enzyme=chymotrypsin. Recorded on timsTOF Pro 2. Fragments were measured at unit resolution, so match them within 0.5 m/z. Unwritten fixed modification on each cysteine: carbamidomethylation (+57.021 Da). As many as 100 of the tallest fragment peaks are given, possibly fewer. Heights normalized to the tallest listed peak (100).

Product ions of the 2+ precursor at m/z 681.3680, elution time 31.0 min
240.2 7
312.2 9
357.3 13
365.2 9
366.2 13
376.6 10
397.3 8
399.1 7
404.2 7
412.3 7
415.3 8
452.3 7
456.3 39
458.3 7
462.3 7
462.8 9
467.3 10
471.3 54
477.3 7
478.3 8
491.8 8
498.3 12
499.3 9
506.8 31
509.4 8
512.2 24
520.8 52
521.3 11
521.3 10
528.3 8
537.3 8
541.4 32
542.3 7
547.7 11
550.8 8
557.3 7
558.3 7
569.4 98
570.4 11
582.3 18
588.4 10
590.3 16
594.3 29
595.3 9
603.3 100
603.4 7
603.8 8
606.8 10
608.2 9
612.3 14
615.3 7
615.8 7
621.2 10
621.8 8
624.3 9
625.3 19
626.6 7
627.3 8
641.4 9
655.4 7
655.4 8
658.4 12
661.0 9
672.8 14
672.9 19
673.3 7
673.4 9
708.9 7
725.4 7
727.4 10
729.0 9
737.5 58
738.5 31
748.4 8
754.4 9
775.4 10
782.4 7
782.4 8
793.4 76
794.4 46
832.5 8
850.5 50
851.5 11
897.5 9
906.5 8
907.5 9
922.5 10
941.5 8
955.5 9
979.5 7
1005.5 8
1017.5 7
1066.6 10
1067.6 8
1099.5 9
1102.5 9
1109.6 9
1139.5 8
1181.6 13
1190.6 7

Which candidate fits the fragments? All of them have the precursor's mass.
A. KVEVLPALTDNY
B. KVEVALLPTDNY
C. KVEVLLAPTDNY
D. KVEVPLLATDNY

Best fit: A
Matched b and y ion counts: 11 for A, 7 for B, 9 for C and 7 for D.

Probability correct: 0.99
Fragment assignments: 512.2 is y4, 625.3 is y5, 793.4 is y7, 906.5 is y8, 1005.5 is y9, 357.3 is b3, 456.3 is b4, 569.4 is b5, 737.5 is b7, 850.5 is b8, 1066.6 is b10, 608.2 is y5-NH3, 775.4 is y7-H2O, 832.5 is b8-H2O, 541.4 is a5, 570.4 is b5 isotope, 738.5 is b7 isotope, 794.4 is y7 isotope, 851.5 is b8 isotope, 1067.6 is b10 isotope